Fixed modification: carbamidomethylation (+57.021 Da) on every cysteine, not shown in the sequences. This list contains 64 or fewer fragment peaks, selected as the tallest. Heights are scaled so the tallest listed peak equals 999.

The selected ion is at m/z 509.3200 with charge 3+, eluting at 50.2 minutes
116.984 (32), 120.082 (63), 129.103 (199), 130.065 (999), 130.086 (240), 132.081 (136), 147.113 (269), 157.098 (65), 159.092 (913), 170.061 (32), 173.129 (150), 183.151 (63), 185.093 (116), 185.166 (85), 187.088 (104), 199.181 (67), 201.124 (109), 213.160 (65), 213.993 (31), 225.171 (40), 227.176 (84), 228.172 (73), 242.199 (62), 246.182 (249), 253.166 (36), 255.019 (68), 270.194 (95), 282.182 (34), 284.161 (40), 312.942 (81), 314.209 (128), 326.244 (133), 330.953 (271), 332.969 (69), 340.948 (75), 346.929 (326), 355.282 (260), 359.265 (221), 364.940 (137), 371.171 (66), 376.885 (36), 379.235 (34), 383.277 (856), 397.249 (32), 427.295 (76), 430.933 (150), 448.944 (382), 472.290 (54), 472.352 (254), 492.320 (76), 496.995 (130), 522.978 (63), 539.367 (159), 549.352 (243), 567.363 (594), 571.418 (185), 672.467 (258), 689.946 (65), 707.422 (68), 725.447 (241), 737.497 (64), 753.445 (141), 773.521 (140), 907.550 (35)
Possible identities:
* RLIPSWTTVILVK (secure)
Theoretical neutral mass: 1524.9392 Da; Mass error: -0.7 ppm; Intensity explained: 64%; Cleavages seen: 10 of 12; Protein match: Calcium/calmodulin-dependent protein kinase kinase 1 (CAMKK1, Q8N5S9); Organism: Homo sapiens; Precursor neutral mass: 1524.938 Da
Interpreted peaks: 129.103 (y1-H2O), 130.086 (y1-NH3), 147.113 (y1), 157.098 (internal-PS-CO), 159.092 (immonium W), 173.129 (internal-TV-CO), 185.093 (internal-PS), 185.166 (internal-VI-CO), 199.181 (internal-LI-CO), 201.124 (internal-TV), 213.160 (internal-VI), 227.176 (internal-LI), 228.172 (y2-H2O), 242.199 (a2), 246.182 (y2), 253.166 (b2-NH3), 270.194 (b2), 314.209 (internal-TVI), 326.244 (internal-VIL), 355.282 (a3), 359.265 (y3), 371.171 (internal-PSW), 383.277 (b3), 427.295 (internal-TVIL), 472.352 (y4), 539.367 (a5), 549.352 (b5-H2O), 567.363 (b5), 571.418 (y5), 672.467 (y6), 725.447 (a6), 753.445 (b6), 773.521 (y7)

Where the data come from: Sample species: Homo sapiens. Fragment ions were generated by HCD.